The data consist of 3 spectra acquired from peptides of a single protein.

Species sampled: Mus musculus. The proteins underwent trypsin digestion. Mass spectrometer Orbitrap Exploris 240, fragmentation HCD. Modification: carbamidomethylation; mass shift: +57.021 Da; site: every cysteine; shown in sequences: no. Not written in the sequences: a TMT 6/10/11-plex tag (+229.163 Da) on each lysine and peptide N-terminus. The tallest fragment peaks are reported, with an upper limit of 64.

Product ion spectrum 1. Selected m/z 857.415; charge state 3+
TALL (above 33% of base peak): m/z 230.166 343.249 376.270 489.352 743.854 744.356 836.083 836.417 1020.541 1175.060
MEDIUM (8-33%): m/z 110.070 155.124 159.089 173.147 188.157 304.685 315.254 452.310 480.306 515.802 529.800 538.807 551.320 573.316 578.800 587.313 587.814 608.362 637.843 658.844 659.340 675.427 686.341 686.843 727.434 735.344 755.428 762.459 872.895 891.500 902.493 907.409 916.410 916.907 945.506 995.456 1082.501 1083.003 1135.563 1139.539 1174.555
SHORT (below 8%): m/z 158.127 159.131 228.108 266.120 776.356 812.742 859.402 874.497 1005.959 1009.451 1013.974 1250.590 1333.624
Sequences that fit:
- LHQFFRDM(+15.99)DDEESWIK (prob. 99%)
Fragment annotation: 376.270 y_1 +K; 489.352 y_2 +I; 675.427 y_3 +W; 762.459 y_4 +S; 891.500 y_5 +E; 1020.541 y_6 +E; 1135.563 y_7 +D; 1250.590 y_8 +D; 343.249 b_1 +L; 480.306 b_2 +H; 608.362 b_3 +Q; 304.685 b_3++; 755.428 b_4 +F; 902.493 b_5 +F; 529.800 b_6++ +R; 587.313 b_7++ +D; 1333.624 y_9-CH4SO; 578.800 b_7-NH3++; 315.254 a_1; 452.310 a_2; 727.434 a_4; 874.497 a_5; 836.083 precursor-CH4SO+++; 266.120 internal-HQ; 110.070 immonium H; 159.089 immonium W; 230.166 tag ion; 587.814 b_7++ M+1; 836.417 precursor-CH4SO+++ M+1

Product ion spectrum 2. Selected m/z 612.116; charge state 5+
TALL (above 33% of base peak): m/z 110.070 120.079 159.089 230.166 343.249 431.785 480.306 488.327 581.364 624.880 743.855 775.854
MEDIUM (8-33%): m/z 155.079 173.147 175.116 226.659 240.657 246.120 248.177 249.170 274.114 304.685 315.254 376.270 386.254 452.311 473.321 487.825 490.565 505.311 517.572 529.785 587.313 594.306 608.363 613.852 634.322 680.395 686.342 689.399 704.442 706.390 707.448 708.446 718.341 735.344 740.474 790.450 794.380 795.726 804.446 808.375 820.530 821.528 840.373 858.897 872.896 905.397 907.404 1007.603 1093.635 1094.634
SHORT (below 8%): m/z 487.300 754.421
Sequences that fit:
- LHQFFRDM(+15.99)DDEESWIKEK (prob. 99%)
Fragment annotation: 376.270 y_1 +K; 505.311 y_2 +E; 431.785 y_3++ +K; 488.327 y_4++ +I; 581.364 y_5++ +W; 624.880 y_6++ +S; 689.399 y_7++ +E; 343.249 b_1 +L; 480.306 b_2 +H; 240.657 b_2++; 608.363 b_3 +Q; 304.685 b_3++; 587.313 b_7++; 718.341 b_9++ +M(+15.99)D; 775.854 b_10++ +D; 517.572 b_10+++; 840.373 b_11++ +E; 487.300 y_2-H2O; 680.395 y_7-H2O++; 315.254 a_1; 452.311 a_2; 246.120 internal-SW-CO; 274.114 internal-SW; 110.070 immonium H; 120.079 immonium F; 159.089 immonium W; 230.166 tag ion

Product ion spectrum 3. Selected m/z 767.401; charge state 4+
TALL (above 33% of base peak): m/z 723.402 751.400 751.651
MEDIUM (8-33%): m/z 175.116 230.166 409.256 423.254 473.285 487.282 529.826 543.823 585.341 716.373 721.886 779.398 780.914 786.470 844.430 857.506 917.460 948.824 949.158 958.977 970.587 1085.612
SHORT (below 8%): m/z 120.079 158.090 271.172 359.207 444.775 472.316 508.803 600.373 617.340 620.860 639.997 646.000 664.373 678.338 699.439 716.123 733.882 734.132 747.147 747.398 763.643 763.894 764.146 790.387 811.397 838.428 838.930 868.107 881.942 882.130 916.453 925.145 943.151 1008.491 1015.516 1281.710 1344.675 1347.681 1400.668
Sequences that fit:
- EKEQLM(+15.99)ASDDFGRDLASVQALLR (prob. 99%)
Fragment annotation: 175.116 y_1 +R; 472.316 y_4 +ALL; 600.373 y_5 +Q; 699.439 y_6 +V; 786.470 y_7 +S; 857.506 y_8 +A; 970.587 y_9 +L; 1085.612 y_10 +D; 723.402 y_13++ +FGR; 780.914 y_14++ +D; 838.428 y_15++ +D; 881.942 y_16++ +S; 917.460 y_17++ +A; 359.207 b_1 +E; 423.254 b_3++ +KE; 487.282 b_4++ +Q; 543.823 b_5++ +L; 617.340 b_6++ +M(+15.99); 811.397 b_10++; 158.090 y_1-NH3; 271.172 y_2-NH3; 1281.710 y_12-NH3; 751.400 precursor-CH4SO++++; 120.079 immonium F; 230.166 tag ion; 751.651 precursor-CH4SO++++ M+1; 838.930 y_15++ M+1

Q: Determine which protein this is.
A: Spectrin alpha chain, non-erythrocytic 1 (Sptan1, P16546).